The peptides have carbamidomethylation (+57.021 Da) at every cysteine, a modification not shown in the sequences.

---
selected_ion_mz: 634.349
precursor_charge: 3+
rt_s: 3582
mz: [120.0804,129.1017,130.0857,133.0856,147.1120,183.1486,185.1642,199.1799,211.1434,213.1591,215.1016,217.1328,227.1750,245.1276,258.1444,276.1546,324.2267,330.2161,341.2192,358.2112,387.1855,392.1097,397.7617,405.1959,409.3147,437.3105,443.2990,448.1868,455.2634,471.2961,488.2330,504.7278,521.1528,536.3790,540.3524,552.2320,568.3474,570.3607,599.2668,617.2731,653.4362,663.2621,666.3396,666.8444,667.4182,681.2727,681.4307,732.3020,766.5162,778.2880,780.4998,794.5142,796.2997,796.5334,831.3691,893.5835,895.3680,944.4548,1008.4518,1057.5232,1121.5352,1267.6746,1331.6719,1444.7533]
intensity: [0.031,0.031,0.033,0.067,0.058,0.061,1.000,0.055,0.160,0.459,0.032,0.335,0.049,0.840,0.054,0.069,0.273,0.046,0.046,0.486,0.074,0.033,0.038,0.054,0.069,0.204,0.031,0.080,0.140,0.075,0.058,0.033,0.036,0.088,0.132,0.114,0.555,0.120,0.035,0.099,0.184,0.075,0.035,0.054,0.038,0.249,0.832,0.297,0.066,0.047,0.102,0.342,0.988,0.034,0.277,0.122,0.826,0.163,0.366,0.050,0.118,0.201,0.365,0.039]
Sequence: IVPFLPLLLVDEM(+15.99)EEK (confidence 99%)
Modifications: oxidation on M13 | Molecular formula: C89H145N17O26S | Species: Homo sapiens | Measured neutral mass: 1900.025 Da
Peak annotations: 185.1642 -> a(2) | 796.2997 -> y(6) | 245.1276 -> PF internal | 681.4307 -> PFLPLL internal | 895.3680 -> y(7) | 568.3474 -> PFLPL internal | 358.2112 -> PFL internal | 213.1591 -> b(2) | 1008.4518 -> y(8) | 1331.6719 -> y(11) | 217.1328 -> PF-28 internal | 732.3020 -> y(6)-64 | 831.3691 -> y(7)-64 | 324.2267 -> LPL internal | 681.2727 -> y(5) | 437.3105 -> LPLL internal | 1267.6746 -> y(11)-64 | 944.4548 -> y(8)-64 | 211.1434 -> LP internal | 455.2634 -> PFLP internal | 893.5835 -> b(8) | 570.3607 -> b(5) | 1121.5352 -> y(9) | 552.2320 -> y(4) | 780.4998 -> b(7) | 617.2731 -> y(5)-64 | 536.3790 -> PLLLV internal | 448.1868 -> y(7)(2+) | 471.2961 -> FLPL internal | 663.2621 -> y(5)-18 | 387.1855 -> y(3)-18 | 276.1546 -> y(2) | 183.1486 -> LP-28 internal | 147.1120 -> y(1) | 488.2330 -> y(4)-64 | 199.1799 -> LL-28 internal | 666.8444 -> y(11)(2+)+i | 405.1959 -> y(3) | 258.1444 -> y(2)-18 | 227.1750 -> LL internal | 778.2880 -> y(6)-18 | 1444.7533 -> y(12) | 667.4182 -> b(6) | 521.1528 -> DEM(+15.99)E internal | 666.3396 -> y(11)(2+) | 130.0857 -> y(1)-17 | 504.7278 -> y(8)(2+) | 392.1097 -> DEM(+15.99) internal | 215.1016 -> VD internal | 120.0804 -> F immonium | 129.1017 -> y(1)-18

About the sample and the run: Organism(s): Homo sapiens. Method used for fragmentation: HCD.